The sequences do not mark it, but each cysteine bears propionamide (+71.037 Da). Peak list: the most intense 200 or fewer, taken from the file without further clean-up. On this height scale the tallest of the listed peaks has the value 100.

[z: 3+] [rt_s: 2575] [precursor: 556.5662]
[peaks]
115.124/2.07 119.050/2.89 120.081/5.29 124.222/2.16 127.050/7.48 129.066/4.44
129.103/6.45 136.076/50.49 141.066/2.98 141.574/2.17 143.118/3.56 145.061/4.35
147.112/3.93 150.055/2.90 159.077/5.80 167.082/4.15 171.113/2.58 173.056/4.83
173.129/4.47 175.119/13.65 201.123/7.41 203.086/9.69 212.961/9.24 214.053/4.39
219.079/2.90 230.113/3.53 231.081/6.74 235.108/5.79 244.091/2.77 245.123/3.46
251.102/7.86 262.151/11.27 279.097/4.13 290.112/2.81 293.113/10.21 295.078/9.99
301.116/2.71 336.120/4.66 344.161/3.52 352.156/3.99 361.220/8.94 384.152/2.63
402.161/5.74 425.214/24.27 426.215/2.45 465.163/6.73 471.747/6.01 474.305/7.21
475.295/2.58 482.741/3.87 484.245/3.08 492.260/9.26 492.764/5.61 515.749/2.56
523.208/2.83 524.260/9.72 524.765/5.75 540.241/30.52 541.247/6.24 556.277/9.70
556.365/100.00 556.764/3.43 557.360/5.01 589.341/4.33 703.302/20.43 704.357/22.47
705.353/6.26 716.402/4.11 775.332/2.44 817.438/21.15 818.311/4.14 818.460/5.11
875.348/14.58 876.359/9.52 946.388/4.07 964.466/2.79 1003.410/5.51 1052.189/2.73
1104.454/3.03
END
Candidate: GDYEVTGAGDYDYSR
Estimated confidence: 99%
Modifications: none
Chemical formula: C71H98N18O29
Intensity explained: 44%
Bond coverage: 12 of 14
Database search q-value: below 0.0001
Protein: Angiotensin-converting enzyme 2 (ACE2, Q58DD0)
Taxon: Bos taurus
Residues whose order the peaks leave open: G1-D2, G9-D10
What each peak is: 129.066 = internal GA | 136.076 = immonium Y | 141.066 = internal TG-H2O | 145.061 = a2 | 159.077 = internal TG | 173.056 = b2 | 173.129 = internal VT-CO | 175.119 = y1 | 201.123 = internal VT | 230.113 = internal TGA | 244.091 = internal AGD | 245.123 = y2-NH3 | 251.102 = internal YS | 262.151 = y2 | 279.097 = internal DY | 293.113 = internal YE | 301.116 = internal GAGD | 336.120 = b3 | 352.156 = y5++ | 425.214 = y3 | 426.215 = y3 isotope | 465.163 = b4 | 523.208 = y4-NH3 | 540.241 = y4 | 541.247 = y4 isotope | 703.302 = y5 | 775.332 = b8-H2O | 875.348 = y7 | 876.359 = y7 isotope | 946.388 = y8 | 1003.410 = y9 | 1104.454 = y10
Apparently also in the isolation window: M[Oxidation]M[Oxidation]LDDIVSR/2 at m/z 556.26, with 295.078 = b2 | 361.220 = y3 | 474.305 = y4 | 704.357 = y6 | 817.438 = y7

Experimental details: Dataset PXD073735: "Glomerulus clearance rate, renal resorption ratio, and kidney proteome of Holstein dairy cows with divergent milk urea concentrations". The sample analysed here came from Bos taurus. The sample: strain: German Holstein; material: kidney cortex and medulla; medium: total mixed ration, 15% crude protein. Protease: trypsin. MS instrument: Q Exactive HF.